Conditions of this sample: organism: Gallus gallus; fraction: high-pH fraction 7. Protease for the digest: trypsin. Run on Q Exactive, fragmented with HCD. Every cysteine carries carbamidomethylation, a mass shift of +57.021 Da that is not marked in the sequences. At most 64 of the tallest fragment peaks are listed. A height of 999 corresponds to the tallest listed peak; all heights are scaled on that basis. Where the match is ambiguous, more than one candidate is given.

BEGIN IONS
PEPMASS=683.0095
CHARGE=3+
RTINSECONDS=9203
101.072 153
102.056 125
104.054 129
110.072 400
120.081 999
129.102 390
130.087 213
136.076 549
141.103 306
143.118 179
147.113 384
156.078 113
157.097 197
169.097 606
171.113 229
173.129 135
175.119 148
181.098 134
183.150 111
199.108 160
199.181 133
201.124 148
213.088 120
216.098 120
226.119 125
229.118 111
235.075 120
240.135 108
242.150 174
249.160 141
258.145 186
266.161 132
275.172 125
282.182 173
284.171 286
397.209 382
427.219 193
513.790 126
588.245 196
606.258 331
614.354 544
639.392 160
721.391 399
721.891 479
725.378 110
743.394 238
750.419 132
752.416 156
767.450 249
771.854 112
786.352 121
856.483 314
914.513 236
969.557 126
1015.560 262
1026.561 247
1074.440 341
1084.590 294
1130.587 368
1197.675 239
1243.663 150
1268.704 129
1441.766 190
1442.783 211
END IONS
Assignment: VGSM[+15.9949]SQPTLDTFQELLHK 99%
Calculated monoisotopic mass: 2046.0092 Da
Error: -1.2 ppm
Intensity explained: 46%
Bond coverage: 9 of 17
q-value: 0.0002
Protein match: Microspherule protein 1 (MCRS1, A0A1L1RIR0)
Residues: 271-288
Species: Gallus gallus
Precursor neutral mass: 2046.007 Da
Order taken from the database: V1-G2, S3-Q6, P7-T8, Q13-L16
What each peak is: y1 = 147.113, y2 = 284.171, y6 = 767.450, y7 = 914.513, y8 = 1015.560, y9 = 1130.587, y10 = 1243.663, y12 = 1441.766, y12^2+ = 721.391, b2 = 157.097, b6 = 606.258, y1-NH3 = 130.087, y2-H2O = 266.161, y6-NH3 = 750.419, b3-H2O = 226.119, b6-H2O = 588.245, b8-H2O = 786.352, a2 = 129.102, int. PTLD = 427.219, immonium Q = 101.072, immonium E = 102.056, immonium M = 104.054, immonium H = 110.072, immonium F = 120.081, y12^2+ iso1 = 721.891